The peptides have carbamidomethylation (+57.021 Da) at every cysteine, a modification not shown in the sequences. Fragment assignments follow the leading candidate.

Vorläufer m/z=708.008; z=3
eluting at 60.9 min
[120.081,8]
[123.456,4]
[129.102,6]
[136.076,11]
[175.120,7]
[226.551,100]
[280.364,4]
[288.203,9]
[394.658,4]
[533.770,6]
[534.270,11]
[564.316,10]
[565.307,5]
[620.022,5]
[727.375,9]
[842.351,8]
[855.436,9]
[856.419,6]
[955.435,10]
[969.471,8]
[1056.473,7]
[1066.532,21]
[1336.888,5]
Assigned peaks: y1 (175.120) | y2 (288.203) | y4 (564.316) | y5 (727.375) | y6 (855.436) | y7 (969.471) | y8 (1066.532) | y8++ (533.770) | b8 (842.351) | b9 (955.435) | b10 (1056.473) | immonium F (120.081) | immonium Y (136.076)
Top candidate: AEGPKDEDLTPNQYFELR, probability 99%
PTMs: none | Calculated mass: 2121.0015 Da | Share of listed intensity explained: 45% | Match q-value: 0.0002 | Neutral mass: 2121.002 Da

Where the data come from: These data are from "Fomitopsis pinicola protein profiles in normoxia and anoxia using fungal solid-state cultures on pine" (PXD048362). Sample origin: Fomitopsis pinicola. Cleavage enzyme: trypsin. The mass spectrometer used for acquisition was Orbitrap Exploris 480.